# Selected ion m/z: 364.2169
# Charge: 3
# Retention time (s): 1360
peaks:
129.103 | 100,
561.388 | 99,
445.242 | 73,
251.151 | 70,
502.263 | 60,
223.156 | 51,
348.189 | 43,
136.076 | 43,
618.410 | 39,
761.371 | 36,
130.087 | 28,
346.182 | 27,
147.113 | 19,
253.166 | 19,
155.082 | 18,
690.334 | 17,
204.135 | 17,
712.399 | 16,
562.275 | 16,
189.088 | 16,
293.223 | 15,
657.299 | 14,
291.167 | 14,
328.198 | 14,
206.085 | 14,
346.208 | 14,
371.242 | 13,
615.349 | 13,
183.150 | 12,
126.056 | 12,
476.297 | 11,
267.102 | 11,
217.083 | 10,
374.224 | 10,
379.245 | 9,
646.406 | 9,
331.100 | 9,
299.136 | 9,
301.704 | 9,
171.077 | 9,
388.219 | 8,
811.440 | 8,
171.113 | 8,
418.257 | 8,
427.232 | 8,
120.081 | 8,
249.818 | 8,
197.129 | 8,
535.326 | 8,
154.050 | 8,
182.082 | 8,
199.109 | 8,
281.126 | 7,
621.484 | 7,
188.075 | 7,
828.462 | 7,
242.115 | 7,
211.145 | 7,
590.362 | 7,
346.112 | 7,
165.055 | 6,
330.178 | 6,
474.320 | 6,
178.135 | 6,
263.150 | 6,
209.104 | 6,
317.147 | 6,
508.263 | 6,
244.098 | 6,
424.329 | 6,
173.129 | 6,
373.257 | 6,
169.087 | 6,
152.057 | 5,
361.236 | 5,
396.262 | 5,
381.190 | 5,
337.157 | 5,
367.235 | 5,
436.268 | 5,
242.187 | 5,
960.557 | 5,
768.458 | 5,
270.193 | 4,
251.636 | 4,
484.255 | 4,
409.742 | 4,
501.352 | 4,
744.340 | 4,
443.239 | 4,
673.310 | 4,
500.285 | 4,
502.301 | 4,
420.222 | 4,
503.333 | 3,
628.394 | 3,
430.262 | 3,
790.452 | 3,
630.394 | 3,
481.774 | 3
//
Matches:
* HLKPLGPGSGK (confidence 0.99)
Mods: none
Chemical formula: C49H83N15O13
Theoretical neutral mass: 1089.6295 Da
Precursor error: -0.6 ppm
Backbone bonds with an ion: 9 of 10
Protein match: Cytochrome P450 4B1 (CYP4B1, P13584)
Protein positions: 501-511
Organism: Homo sapiens
Precursor neutral mass: 1089.629 Da
Order not fixed by the main ion series: H1-L2
Identified fragments: y1 at 147.113 | y2 at 204.135 | y3 at 291.167 | y4 at 348.189 | y5 at 445.242 | y6 at 502.263 | y6 2+ at 251.636 | y7 at 615.349 | y8 at 712.399 | b2 at 251.151 | b3 at 379.245 | b4 at 476.297 | b6 at 646.406 | y1-H2O at 129.103 | y1-NH3 at 130.087 | y4-H2O at 330.178 | y5-H2O at 427.232 | y6-H2O at 484.255 | b3-H2O at 361.236 | b6-H2O at 628.394 | a2 at 223.156 | a6 at 618.410 | internal PGS at 242.115 | internal GPGS at 299.136 | internal KPLG at 396.262

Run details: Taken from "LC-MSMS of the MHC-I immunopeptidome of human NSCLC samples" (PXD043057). The sample was prepared from Homo sapiens. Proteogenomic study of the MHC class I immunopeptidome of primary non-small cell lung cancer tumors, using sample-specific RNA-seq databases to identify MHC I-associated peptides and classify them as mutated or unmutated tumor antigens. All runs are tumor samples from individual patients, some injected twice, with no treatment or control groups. Sample conditions: material: lung tumor tissue; clinical group: non-small cell lung carcinoma; extract: MHC class I immunoprecipitation (W6/32), eluted peptides. Peptides analyzed as is, no protease digest. Recorded on orbitrap.